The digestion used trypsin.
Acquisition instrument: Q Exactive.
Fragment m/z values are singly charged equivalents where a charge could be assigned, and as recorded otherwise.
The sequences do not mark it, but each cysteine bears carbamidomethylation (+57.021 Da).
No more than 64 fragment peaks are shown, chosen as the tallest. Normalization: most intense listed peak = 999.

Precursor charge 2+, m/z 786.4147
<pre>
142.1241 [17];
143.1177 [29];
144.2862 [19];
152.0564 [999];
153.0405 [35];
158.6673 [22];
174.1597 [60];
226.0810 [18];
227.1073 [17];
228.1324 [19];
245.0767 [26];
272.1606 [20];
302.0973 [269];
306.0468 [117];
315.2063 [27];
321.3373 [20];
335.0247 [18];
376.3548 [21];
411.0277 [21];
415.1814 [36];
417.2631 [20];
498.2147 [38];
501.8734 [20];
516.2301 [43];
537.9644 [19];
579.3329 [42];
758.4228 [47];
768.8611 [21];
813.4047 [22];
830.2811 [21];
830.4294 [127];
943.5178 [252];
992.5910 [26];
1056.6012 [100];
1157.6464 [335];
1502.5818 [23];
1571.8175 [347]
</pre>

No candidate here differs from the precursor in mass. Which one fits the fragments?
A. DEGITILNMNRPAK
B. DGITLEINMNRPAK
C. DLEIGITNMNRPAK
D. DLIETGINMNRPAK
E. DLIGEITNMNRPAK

DEGITILNMNRPAK, listed as A. Matched b and y ions per candidate: 10 for A, 3 for B, 2 for C, 3 for D and 2 for E.

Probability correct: 99%
Matched peaks:
y3 315.21
y7 830.43
y8 943.52
y9 1056.60
y10 1157.65
y10²⁺ 579.33
b2 245.08
b3 302.10
b4 415.18
b5 516.23
y7-NH3 813.40
b5-H2O 498.21
precursor 1571.82
int GIT 272.16